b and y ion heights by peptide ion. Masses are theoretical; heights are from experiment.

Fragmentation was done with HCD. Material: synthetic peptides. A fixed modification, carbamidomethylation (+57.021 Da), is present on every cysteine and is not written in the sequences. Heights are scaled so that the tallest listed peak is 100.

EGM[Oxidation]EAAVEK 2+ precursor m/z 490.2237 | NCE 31
{147.113, 75} y1
{187.071, 21} b2
{276.155, 64} y2
{334.107, 5} b3
{375.224, 42} y3
{397.192, 17} y7^2
{446.261, 100} y4
{517.298, 73} y5
{646.341, 67} y6
{793.376, 19} y7

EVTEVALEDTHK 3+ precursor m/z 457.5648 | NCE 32
{147.113, 21} y1
{229.118, 17} b2
{250.627, 4} y4^2
{284.172, 24} y2
{315.148, 3} y5^2
{330.166, 27} b3
{371.690, 20} y6^2
{385.219, 24} y3
{407.209, 41} y7^2
{456.743, 48} y8^2
{459.209, 5} b4
{500.246, 39} y4
{521.264, 10} y9^2
{571.788, 17} y10^2
{629.289, 68} y5
{742.373, 74} y6
{813.410, 100} y7
{912.479, 58} y8

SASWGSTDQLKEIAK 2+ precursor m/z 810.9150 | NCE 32
{147.113, 54} y1
{159.076, 28} b2
{218.150, 46} y2
{331.234, 14} y3
{460.277, 20} y4
{588.372, 26} y5
{595.325, 38} y11^2
{688.364, 41} y12^2
{731.880, 40} y13^2
{1045.589, 17} y9
{1132.621, 27} y10
{1189.642, 100} y11
{1290.596, 20} b12
{1375.722, 19} y12
{1462.754, 13} y13

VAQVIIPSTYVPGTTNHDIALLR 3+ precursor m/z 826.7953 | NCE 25
{171.113, 10} b2
{175.119, 5} y1
{288.203, 2} y2
{299.171, 100} b3
{398.240, 69} b4
{401.287, 2} y3
{472.324, 3} y4
{511.324, 80} b5
{585.408, 5} y5
{624.408, 36} b6
{654.357, 24} y12^2
{700.435, 1} y6
{703.891, 5} y13^2
{721.461, 1} b7
{785.423, 2} y14^2
{835.947, 2} y15^2
{879.463, 3} y16^2
{927.989, 83} y17^2
{951.537, 1} y8
{984.531, 27} y18^2
{1041.073, 10} y19^2
{1052.585, 2} y9
{1090.607, 3} y20^2
{1153.632, 1} y10
{1154.637, 1} y21^2
{1210.654, 2} y11
{1307.707, 47} y12
{1406.775, 2} y13
{1569.838, 1} y14

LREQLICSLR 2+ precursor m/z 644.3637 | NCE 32
{175.119, 100} y1
{270.192, 14} b2
{288.203, 8} y2
{320.692, 4} b5^2
{375.235, 9} y3
{399.235, 11} b3
{527.294, 8} b4
{535.266, 23} y4
{587.822, 8} y9^2
{640.378, 20} b5
{648.350, 26} y5
{753.462, 21} b6
{761.434, 20} y6
{889.492, 18} y7
{913.492, 7} b7
{1000.524, 24} b8
{1018.535, 43} y8
{1113.609, 19} b9

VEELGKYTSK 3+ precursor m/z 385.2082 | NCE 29
{147.113, 26} y1
{229.118, 28} b2
{234.145, 15} y2
{313.679, 3} y5^2
{335.193, 16} y3
{342.190, 16} y6^2
{358.161, 5} b3
{398.732, 42} y7^2
{463.253, 36} y8^2
{498.256, 31} y4
{527.774, 100} y9^2
{528.266, 54} b5
{626.351, 8} y5
{683.372, 51} y6
{796.456, 30} y7

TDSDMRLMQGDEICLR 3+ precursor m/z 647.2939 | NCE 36
{175.119, 44} y1
{217.082, 40} b2
{448.234, 25} y3
{561.318, 25} y4
{690.360, 38} y5
{706.282, 7} b6
{761.370, 82} y12^2
{805.387, 8} y6
{818.884, 9} y13^2
{862.400, 100} y14^2
{862.409, 100} y7
{919.913, 20} y15^2
{990.467, 22} y8
{1121.508, 9} y9

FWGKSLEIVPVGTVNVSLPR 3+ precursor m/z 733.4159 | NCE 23
{175.119, 4} y1
{272.172, 9} y2
{334.155, 1} b2
{385.256, 4} y3
{472.288, 11} y4
{481.261, 10} b8^2
{530.795, 14} b9^2
{569.833, 100} y11^2
{571.356, 2} y5
{579.321, 4} b10^2
{606.303, 1} b5
{619.367, 6} y12^2
{628.856, 2} b11^2
{685.399, 15} y6
{707.890, 1} b13^2
{719.388, 3} b6
{757.424, 1} b14^2
{784.468, 5} y7
{814.446, 1} b15^2
{848.430, 10} b7
{885.515, 5} y8
{933.046, 2} y18^2
{942.537, 16} y9
{961.514, 21} b8
{1041.605, 5} y10
{1060.583, 42} b9
{1138.658, 31} y11

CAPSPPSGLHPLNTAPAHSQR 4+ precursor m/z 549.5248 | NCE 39
{175.119, 40} y1
{232.075, 10} b2
{264.138, 22} y4^2
{303.178, 7} y2
{329.128, 37} b3
{348.183, 25} y6^2
{383.701, 5} y7^2
{390.210, 29} y3
{502.735, 4} b10^2
{513.213, 11} b5
{527.268, 30} y4
{596.315, 11} y11^2
{598.306, 25} y5
{607.803, 5} b12^2
{664.845, 10} y12^2
{695.358, 100} y6
{766.395, 15} y7
{799.393, 5} b16^2
{841.940, 16} y16^2
{867.443, 11} y8
{981.486, 13} y9
{982.508, 5} y19^2
{1191.623, 30} y11

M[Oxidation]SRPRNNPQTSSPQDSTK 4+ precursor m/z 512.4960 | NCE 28
{147.113, 3} y1
{323.828, 2} b8^3
{335.193, 6} y3
{338.169, 82} y6^2
{366.514, 19} b9^3
{381.685, 9} y7^2
{400.196, 8} b10^3
{436.711, 25} b7^2
{450.219, 17} y4
{485.238, 4} b8^2
{488.229, 2} b4
{549.267, 47} b9^2
{578.278, 17} y5
{588.281, 2} y11^2
{599.791, 33} b10^2
{634.290, 41} b17^3
{643.307, 31} b11^2
{675.331, 100} y6
{686.823, 77} b12^2
{762.363, 32} y7
{849.395, 14} y8
{950.443, 10} y9